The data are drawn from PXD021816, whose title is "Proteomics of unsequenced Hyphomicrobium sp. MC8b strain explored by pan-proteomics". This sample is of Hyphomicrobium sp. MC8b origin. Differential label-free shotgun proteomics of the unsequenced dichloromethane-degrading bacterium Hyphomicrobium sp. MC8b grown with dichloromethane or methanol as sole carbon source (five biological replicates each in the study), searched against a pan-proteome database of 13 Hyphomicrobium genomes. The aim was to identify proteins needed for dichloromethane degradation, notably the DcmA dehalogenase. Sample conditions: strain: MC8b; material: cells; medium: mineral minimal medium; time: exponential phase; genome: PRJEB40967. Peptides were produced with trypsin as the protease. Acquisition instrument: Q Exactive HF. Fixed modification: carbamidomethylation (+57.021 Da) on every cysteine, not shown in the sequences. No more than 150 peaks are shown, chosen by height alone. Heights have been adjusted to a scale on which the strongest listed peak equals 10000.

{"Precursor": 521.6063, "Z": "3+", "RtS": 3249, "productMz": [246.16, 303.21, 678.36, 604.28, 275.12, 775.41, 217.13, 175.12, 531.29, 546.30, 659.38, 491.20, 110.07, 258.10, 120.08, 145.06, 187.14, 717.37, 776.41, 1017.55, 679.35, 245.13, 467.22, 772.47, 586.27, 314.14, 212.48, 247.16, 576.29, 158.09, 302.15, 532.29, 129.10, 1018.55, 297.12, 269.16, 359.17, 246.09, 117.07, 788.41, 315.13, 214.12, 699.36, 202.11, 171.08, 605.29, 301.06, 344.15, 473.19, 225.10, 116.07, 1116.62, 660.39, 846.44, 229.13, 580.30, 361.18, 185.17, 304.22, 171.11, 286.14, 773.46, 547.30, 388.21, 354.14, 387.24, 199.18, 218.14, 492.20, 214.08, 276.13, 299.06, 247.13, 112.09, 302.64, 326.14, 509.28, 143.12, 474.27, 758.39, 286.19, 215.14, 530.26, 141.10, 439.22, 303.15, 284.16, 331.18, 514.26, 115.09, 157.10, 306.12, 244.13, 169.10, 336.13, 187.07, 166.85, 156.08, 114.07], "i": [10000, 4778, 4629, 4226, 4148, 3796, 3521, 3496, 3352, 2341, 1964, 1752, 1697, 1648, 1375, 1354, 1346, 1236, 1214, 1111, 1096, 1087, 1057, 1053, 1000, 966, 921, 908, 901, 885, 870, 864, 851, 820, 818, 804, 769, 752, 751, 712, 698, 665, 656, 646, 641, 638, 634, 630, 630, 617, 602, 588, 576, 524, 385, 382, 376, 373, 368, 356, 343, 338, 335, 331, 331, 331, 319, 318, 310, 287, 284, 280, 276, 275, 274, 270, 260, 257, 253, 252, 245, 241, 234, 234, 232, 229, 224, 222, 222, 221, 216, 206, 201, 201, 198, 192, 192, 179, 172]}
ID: HHSELLAPFGLDAR
Conf.: very strong, 99%
Modifications: none | Chemical formula: C70H107N21O20 | Calculated monoisotopic mass: 1561.8001 Da | Precursor error: -2.0 ppm | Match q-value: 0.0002 | Protein: Oligoendopeptidase F (SAMN04488557_0610, A0A1I7MWQ5) | Stretches of unproven order: S3-E4
Annotated peaks:
y2 246.16
y6 678.36
b5 604.28
b2 275.12
y7 775.41
int(PF-CO) 217.13
y1 175.12
y5 531.29
b4 491.20
immonium H 110.07
immonium F 120.08
b6 717.37
y7 13C 776.41
y6 13C 679.35
int(PF) 245.13
int(HSEL) 467.22
b5-H2O 586.27
y2 13C 247.16
a5 576.29
y1-NH3 158.09
int(PFG) 302.15
y5 13C 532.29
b7 788.41
b6-H2O 699.36
b5 13C 605.29
b4-H2O 473.19
int(HS) 225.10
y8 846.44
y2-NH3 229.13
y3 361.18
int(GL) 171.11
int(GLD) 286.14
y7^2 388.21
int(HSE) 354.14
int(PF-CO) 13C 218.14
b4 13C 492.20
b2 13C 276.13
a2 247.13
immonium R-NH3 112.09
b5^2 302.64
int(GL-CO) 143.12
y4 474.27
int(PFGLD) 530.26
int(AP-CO) 141.10
int(PFG) 13C 303.15
y5-NH3 514.26
int(AP) 169.10
int(HSE-H2O) 336.13
int(DA) 187.07